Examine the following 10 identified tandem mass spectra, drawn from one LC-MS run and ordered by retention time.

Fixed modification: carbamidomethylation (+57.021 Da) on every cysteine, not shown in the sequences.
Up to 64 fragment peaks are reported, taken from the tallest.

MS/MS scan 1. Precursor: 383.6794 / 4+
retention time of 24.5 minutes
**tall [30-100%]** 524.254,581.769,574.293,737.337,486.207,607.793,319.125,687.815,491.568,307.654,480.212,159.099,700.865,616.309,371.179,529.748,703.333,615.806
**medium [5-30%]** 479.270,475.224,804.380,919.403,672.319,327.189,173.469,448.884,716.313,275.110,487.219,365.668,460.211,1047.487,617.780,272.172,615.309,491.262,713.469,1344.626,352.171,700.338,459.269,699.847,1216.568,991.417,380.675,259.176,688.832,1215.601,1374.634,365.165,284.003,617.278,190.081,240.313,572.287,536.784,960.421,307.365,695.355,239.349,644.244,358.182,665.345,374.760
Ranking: {"DGERVETDKDDPR": "99%"}
Identified fragments:
- 159.099: z1
- 190.081: c2
- 272.172: y2
- 307.654: z5^2+
- 319.125: c3
- 352.171: c6^2+
- 365.165: z6^2+
- 371.179: z3
- 460.211: c8^2+
- 475.224: c4
- 480.212: z8^2+
- 486.207: z4
- 524.254: c9^2+
- 529.748: z9^2+
- 574.293: c5
- 581.769: c10^2+
- 607.793: z10^2+
- 615.309: z5+H
- 672.319: z11^2+
- 687.815: c12^2+
- 703.333: c6
- 804.380: c7
- 919.403: c8
- 960.421: z8+H
- 1047.487: c9
- 1215.601: z10+H
- 1374.634: c12

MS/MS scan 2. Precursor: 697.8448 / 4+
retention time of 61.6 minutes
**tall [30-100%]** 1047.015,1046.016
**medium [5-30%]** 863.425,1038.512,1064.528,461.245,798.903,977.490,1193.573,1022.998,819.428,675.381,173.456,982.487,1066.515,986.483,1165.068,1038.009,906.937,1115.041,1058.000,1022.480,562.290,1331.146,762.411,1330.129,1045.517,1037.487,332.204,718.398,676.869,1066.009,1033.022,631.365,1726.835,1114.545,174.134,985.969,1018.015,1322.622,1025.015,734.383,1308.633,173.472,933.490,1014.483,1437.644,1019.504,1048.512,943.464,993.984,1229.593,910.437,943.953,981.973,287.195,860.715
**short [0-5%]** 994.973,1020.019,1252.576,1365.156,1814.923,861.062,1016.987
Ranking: {"RASETLSGTGSEEDTPASEPTTALPRK": "99%"}
Identified fragments:
- 174.134: c1
- 287.195: z2
- 332.204: c3
- 461.245: c4
- 562.290: c5
- 675.381: c6
- 676.869: z13^2+
- 734.383: z14^2+
- 762.411: c7
- 798.903: z15^2+
- 819.428: c8
- 863.425: z16^2+
- 906.937: z17^2+
- 977.490: c10
- 985.969: z19^2+
- 1014.483: z20^2+
- 1058.000: z21^2+
- 1064.528: c11
- 1114.545: z22^2+
- 1115.041: z22^2+ isotope
- 1165.068: z23^2+
- 1193.573: c12
- 1229.593: z24^2+
- 1308.633: z26^2+
- 1322.622: c13
- 1330.129: c26^2+
- 1437.644: c14

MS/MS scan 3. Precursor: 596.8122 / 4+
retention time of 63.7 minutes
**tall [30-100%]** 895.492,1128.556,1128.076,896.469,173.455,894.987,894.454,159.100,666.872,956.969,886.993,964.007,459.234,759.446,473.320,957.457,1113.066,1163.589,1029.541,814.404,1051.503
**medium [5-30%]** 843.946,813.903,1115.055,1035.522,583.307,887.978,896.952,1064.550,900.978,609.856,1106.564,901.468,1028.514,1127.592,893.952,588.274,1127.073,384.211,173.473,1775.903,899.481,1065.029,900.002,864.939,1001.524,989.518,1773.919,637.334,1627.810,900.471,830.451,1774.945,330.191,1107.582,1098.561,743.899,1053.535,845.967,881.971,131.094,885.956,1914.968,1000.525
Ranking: {"TVVRGQTNVGQDGRQALEEAQK": "90%"}
Identified fragments:
- 131.094: z1
- 330.191: z3
- 459.234: z4
- 473.320: c4
- 588.274: z5
- 759.446: c7
- 813.903: z15^2+
- 814.404: z15^2+ isotope
- 899.481: c17^2+
- 901.468: z8+H
- 956.969: z18^2+
- 964.007: c18^2+
- 1028.514: c19^2+
- 1128.076: c21^2+
- 1627.810: z15+H

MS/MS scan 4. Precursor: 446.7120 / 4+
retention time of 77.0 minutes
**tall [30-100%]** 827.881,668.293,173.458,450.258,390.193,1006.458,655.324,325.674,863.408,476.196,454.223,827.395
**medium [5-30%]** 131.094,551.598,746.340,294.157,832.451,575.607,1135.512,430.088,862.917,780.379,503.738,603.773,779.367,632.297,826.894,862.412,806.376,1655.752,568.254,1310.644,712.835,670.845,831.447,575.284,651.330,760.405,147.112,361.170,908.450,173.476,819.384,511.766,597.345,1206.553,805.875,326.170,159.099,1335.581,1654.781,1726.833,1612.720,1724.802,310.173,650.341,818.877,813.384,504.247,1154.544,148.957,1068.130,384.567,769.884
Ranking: {"DDIDRM[+15.9949]VQEAERYK": "99%"}
Identified fragments:
- 131.094: z1
- 147.112: y1
- 294.157: z2
- 310.173: y2
- 325.674: z5^2+
- 361.170: c3
- 390.193: z6^2+
- 450.258: z3
- 454.223: z7^2+
- 476.196: c4
- 503.738: c8^2+
- 551.598: z13^3+
- 568.254: c9^2+
- 603.773: c10^2+
- 632.297: c5
- 650.341: z5
- 655.324: z10^2+
- 668.293: c11^2+
- 712.835: z11^2+
- 746.340: c12^2+
- 779.367: z6
- 826.894: z13^2+
- 827.881: c13^2+
- 908.450: z7+H
- 1006.458: c8
- 1135.512: c9
- 1154.544: z9+H
- 1206.553: c10
- 1310.644: z10+H
- 1335.581: c11

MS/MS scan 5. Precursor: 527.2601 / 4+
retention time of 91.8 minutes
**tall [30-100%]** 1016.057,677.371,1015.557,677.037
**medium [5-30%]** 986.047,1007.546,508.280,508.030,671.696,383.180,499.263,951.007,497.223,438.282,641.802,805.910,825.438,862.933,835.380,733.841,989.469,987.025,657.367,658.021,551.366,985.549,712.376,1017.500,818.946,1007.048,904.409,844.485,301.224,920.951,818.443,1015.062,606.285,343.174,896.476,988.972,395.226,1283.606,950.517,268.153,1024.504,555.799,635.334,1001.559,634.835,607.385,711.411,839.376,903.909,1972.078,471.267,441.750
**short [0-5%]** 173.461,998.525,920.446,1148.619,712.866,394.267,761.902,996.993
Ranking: {"IAVHLCNALVCQVDNDHK": "99%"}
Identified fragments:
- 268.153: z2
- 301.224: c3
- 383.180: z3
- 438.282: c4
- 497.223: z4
- 551.366: c5
- 606.285: z10^2+
- 634.835: c11^2+
- 635.334: c11^2+ isotope
- 641.802: z11^2+
- 805.910: c14^2+
- 825.438: c7
- 835.380: z14^2+
- 839.376: z7
- 862.933: c15^2+
- 896.476: c8
- 903.909: z15^2+
- 904.409: z15^2+ isotope
- 920.446: c16^2+
- 920.951: c16^2+ isotope
- 988.972: c17^2+
- 989.469: c17^2+ isotope
- 1283.606: z11+H

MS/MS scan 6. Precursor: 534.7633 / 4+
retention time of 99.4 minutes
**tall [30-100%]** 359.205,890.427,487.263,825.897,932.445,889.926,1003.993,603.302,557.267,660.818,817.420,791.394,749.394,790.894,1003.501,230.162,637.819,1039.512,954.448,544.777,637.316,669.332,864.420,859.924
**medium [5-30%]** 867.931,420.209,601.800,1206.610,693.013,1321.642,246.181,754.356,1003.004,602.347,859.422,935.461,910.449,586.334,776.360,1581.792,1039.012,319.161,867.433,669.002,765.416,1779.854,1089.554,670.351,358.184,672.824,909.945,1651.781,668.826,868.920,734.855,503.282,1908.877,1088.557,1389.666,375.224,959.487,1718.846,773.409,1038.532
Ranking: {"DSVTHLFDRNADYVQEVK": "99%"}
Identified fragments:
- 230.162: z2
- 246.181: y2
- 319.161: c3
- 359.205: z3
- 375.224: y3
- 420.209: c4
- 487.263: z4
- 503.282: y4
- 544.777: c9^2+
- 557.267: c5
- 586.334: z5
- 601.800: c10^2+
- 602.347: y5
- 603.302: z10^2+
- 637.316: c11^2+
- 637.819: c11^2+ isotope
- 660.818: z11^2+
- 669.002: z17^3+
- 669.332: z17^3+ isotope
- 670.351: c6
- 749.394: z6
- 765.416: y6
- 776.360: c13^2+
- 790.894: z13^2+
- 791.394: z13^2+ isotope
- 817.420: c7
- 825.897: c14^2+
- 859.422: z14^2+
- 859.924: z14^2+ isotope
- 864.420: z7
- 889.926: c15^2+
- 890.427: c15^2+ isotope
- 909.945: z15^2+
- 910.449: z15^2+ isotope
- 932.445: c8
- 935.461: z8
- 954.448: c16^2+
- 959.487: z16^2+
- 1003.004: z17^2+
- 1003.501: z17^2+ isotope
- 1088.557: c9
- 1206.610: z10+H
- 1321.642: z11+H
- 1581.792: z13+H
- 1718.846: z14+H

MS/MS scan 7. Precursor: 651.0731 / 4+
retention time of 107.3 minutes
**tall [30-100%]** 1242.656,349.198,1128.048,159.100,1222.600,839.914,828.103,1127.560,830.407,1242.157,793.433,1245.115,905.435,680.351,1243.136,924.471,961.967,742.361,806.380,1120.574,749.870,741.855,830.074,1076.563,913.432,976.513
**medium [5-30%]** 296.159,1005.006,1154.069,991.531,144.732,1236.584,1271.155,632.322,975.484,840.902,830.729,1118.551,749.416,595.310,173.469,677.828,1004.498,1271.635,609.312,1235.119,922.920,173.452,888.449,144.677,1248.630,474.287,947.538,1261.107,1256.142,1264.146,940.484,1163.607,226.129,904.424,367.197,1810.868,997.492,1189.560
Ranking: {"M[+15.9949]PCPYPALTTEQKKELSDIAHR": "90%"}
Identified fragments:
- 159.100: z1
- 296.159: z2
- 367.197: z3
- 595.310: z5
- 839.914: c14^2+
- 924.471: z8
- 940.484: y8
- 1004.498: c17^2+
- 1005.006: c17^2+ isotope
- 1118.551: c19^2+
- 1154.069: c20^2+
- 1222.600: c21^2+

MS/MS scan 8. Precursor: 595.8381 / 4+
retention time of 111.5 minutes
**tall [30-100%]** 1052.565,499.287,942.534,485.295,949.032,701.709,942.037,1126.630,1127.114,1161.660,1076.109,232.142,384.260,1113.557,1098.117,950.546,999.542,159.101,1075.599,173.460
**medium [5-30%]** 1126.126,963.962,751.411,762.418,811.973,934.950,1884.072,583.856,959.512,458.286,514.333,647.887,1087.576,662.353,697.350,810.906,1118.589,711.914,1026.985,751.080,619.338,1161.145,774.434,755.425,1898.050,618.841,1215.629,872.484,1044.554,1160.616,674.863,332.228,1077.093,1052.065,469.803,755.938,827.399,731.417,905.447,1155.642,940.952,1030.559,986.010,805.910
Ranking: {"LGVPDYIPSQQDILLARRPTK": "99%"}
Identified fragments:
- 232.142: z2
- 384.260: c4
- 469.803: z8^2+
- 485.295: z4
- 499.287: c5
- 583.856: z10^2+
- 647.887: z11^2+
- 662.353: c6
- 711.914: z12^2+
- 751.080: c20^3+
- 751.411: c20^3+ isotope
- 755.425: z13^2+
- 872.484: c8
- 942.037: z16^2+
- 942.534: z16^2+ isotope
- 949.032: c17^2+
- 959.512: c9
- 999.542: z17^2+
- 1075.599: c19^2+
- 1076.109: c19^2+ isotope
- 1087.576: c10
- 1126.126: c20^2+
- 1126.630: c20^2+ isotope
- 1215.629: c11
- 1884.072: z16+H

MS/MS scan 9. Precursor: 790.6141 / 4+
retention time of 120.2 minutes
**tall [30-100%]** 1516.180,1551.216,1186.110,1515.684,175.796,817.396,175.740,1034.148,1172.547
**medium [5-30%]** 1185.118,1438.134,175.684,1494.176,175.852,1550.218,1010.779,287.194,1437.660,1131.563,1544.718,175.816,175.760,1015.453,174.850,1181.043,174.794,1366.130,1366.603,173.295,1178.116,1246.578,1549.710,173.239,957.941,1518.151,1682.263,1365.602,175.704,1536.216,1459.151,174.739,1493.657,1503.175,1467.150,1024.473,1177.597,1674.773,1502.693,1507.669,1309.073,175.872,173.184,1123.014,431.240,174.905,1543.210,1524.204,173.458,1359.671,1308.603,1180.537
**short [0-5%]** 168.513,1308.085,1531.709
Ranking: {"LNWDDRTVNDLEDSYGQQWTYEQRK": "90%"}
Identified fragments:
- 287.194: z2
- 431.240: c3
- 817.396: c6
- 957.941: z15^2+
- 1010.779: c24^3+
- 1015.453: z16^2+
- 1131.563: c9
- 1172.547: z19^2+
- 1246.578: c10
- 1308.085: z21^2+
- 1309.073: c21^2+
- 1359.671: c11
- 1365.602: z22^2+
- 1437.660: c23^2+
- 1515.684: c24^2+
- 1516.180: c24^2+ isotope

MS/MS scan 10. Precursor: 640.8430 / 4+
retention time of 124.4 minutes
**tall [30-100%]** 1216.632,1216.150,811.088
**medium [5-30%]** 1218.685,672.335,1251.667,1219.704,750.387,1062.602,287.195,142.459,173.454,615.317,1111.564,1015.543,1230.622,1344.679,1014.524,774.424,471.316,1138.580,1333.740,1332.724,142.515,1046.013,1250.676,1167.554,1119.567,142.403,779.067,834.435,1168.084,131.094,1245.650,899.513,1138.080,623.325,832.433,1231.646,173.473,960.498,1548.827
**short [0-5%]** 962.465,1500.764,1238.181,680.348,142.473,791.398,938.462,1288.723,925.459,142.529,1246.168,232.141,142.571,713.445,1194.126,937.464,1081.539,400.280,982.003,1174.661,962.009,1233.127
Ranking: {"LLPFLSNPYRNQSDADLEALRK": "99%"}
Identified fragments:
- 131.094: z1
- 287.195: z2
- 400.280: z3
- 471.316: z4
- 615.317: z11^2+
- 672.335: z12^2+
- 713.445: z6
- 750.387: z13^2+
- 774.424: c13^2+
- 811.088: c21^3+
- 899.513: z8
- 937.464: z16^2+
- 1014.524: z9
- 1015.543: z9+H
- 1046.013: c18^2+
- 1062.602: c9
- 1081.539: c19^2+
- 1138.080: c20^2+
- 1138.580: c20^2+ isotope
- 1216.150: c21^2+
- 1218.685: c10
- 1230.622: z11+H
- 1332.724: c11
- 1344.679: z12+H
- 1500.764: z13+H

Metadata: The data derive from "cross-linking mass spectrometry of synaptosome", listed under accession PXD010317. Species: Mus musculus. Sample conditions: run type: fraction series; strain: C57BL/6; material: hippocampus; extract: synaptosome fraction; treatment: DSSO cross-linking; fraction: SCX fraction 17. Enzyme used for proteolysis: trypsin. Acquisition details: instrument LTQ Orbitrap Elite, fragmentation ETD.